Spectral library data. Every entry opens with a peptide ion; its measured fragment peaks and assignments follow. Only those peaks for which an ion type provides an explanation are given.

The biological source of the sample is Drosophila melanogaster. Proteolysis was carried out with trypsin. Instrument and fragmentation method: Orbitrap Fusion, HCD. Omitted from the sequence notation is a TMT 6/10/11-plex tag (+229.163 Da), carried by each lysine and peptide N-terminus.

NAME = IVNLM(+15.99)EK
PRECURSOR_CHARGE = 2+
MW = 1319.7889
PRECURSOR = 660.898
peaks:
230.17  0.47 tag ion
315.26  0.14 a1
343.25  0.19 b1
376.28  0.17 y1
414.33  0.03 a2
442.32  0.11 b2
487.31  0.02 y2-H2O
505.32  0.07 y2
528.37  0.05 a3
556.36  0.10 b3
588.35  0.11 y3-CH4SO
628.90  1.00 parent-CH4SO²⁺
641.45  0.06 a4
652.35  0.02 y3
669.45  0.08 b4
701.44  0.05 y4-CH4SO
752.49  0.04 b5-CH4SO
815.48  0.11 y5-CH4SO
879.48  0.02 y5
881.53  0.03 b6-CH4SO
914.55  0.15 y6-CH4SO
978.55  0.02 y6
Probability correct: 90%

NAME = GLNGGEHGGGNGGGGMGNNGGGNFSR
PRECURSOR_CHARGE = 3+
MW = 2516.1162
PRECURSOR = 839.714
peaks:
120.08  0.03 immonium F
158.09  0.05 y1-NH3
167.09  0.03 int HG-CO
172.07  0.04 int NG
175.12  0.13 y1
195.09  0.07 int HG
229.09  0.03 int NN
230.17  0.16 tag ion
245.12  0.04 y2-NH3
262.15  0.07 y2
286.11  0.03 int GNN
287.19  0.09 b1
372.28  0.07 a2
381.15  0.04 int GGEH
400.27  0.11 b2
409.22  0.05 y3
438.73  0.06 b7-H2O²⁺
447.73  0.28 b7²⁺
467.24  0.04 b8-H2O²⁺
476.24  0.18 b8²⁺
504.76  0.15 b9²⁺
506.23  0.04 y4-NH3
514.32  0.15 b3
523.26  0.03 y4
533.27  0.10 b10²⁺
571.34  0.11 b4
580.28  0.07 y5
590.29  0.08 b11²⁺
600.37  0.08 a5
609.79  0.03 b12-H2O²⁺
618.80  0.07 b12²⁺
619.30  0.07 y6-H2O
628.36  0.32 b5
637.30  0.10 y6
638.80  0.04 b13-NH3²⁺
647.31  0.04 b13²⁺
647.81  0.06 b13²⁺+i
667.31  0.05 b14-NH3²⁺
675.82  0.07 b14²⁺
676.32  0.09 y7-H2O
677.30  0.03 y7-NH3
694.33  0.22 y7
695.82  0.08 b15-NH3²⁺
704.33  0.10 b15²⁺
704.83  0.14 b15²⁺+i
729.41  0.51 a6
740.37  0.03 b6-NH3
757.40  1.00 b6
791.34  0.06 y8-NH3
808.37  0.13 y8
866.47  0.09 a7
894.46  0.12 b7
905.38  0.04 y9-NH3
922.41  0.07 y9
951.48  0.04 b8
962.40  0.06 y10-NH3
979.43  0.24 y10
1110.47  0.08 y11
1167.49  0.08 y12
1224.51  0.12 y13
1281.54  0.08 y14
1282.54  0.09 y14+i
1338.56  0.11 y15
1339.56  0.14 y15+i
1452.60  0.03 y16
1453.61  0.04 y16+i
1509.62  0.04 y17
1510.62  0.05 y17+i
1549.62  0.03 y18-NH3
1550.62  0.03 y18-NH3+i
1566.65  0.04 y18
1606.64  0.06 y19-NH3
1623.66  0.10 y19
1624.67  0.15 y19+i
Probability correct: 99%

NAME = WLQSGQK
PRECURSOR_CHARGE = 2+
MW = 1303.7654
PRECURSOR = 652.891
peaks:
230.17  1.00 tag ion
376.28  0.42 y1
388.25  0.14 a1
416.25  0.32 b1
501.34  0.04 a2
504.33  0.05 y2
529.33  0.14 b2
561.36  0.14 y3
629.40  0.03 a3
644.38  0.05 parent-NH3²⁺
648.39  0.27 y4
657.39  0.15 b3
744.42  0.06 b4
758.43  0.04 y5-H2O
759.42  0.09 y5-NH3
776.44  0.20 y5
801.45  0.04 b5
889.53  0.25 y6
901.51  0.02 a6
929.51  0.05 b6
Probability correct: 99%